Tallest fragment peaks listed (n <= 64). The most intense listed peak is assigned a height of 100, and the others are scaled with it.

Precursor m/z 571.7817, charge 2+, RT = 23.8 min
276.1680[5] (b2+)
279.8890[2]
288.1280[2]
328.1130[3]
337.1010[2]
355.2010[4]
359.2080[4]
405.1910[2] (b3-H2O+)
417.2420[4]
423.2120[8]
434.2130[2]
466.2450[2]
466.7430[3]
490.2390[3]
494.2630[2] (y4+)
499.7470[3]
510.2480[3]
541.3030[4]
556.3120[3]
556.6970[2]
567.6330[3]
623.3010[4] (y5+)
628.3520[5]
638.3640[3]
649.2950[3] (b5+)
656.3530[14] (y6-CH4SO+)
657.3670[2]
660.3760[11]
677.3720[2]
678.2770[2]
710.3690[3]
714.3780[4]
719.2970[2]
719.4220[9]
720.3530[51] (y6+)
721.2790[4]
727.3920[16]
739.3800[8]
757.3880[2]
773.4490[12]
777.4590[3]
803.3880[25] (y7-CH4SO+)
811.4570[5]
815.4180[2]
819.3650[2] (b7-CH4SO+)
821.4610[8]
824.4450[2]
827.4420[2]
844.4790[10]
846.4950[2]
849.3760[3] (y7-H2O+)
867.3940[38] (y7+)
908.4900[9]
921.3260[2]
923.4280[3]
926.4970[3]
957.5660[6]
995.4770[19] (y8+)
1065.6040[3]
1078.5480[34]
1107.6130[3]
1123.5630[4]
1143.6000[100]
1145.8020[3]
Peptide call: FKM(ox)PEM(ox)SIK
ID confidence: 99%
Chemical formula: C50H83N11O15S2 | Theoretical neutral mass: 1141.5512 Da | Explained intensity: 33% | Backbone bonds with an ion: 5 of 8 | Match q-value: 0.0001 | From protein: Neuroblast differentiation-associated protein AHNAK (AHNAK, Q09666)
Apparently also in the isolation window: GELALKDAQAK (2+, m/z 572.32): 417.24 is y4+ | 727.39 is b7+ | 773.45 is y7+ | 844.48 is y8+ | 957.57 is y9+

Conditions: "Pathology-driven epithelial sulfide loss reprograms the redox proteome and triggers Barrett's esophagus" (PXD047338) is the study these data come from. The specimen is from Homo sapiens. Recorded for this sample: material: esophageal biopsy. The sample was digested using trypsin. Instrument | timsTOF Pro 2.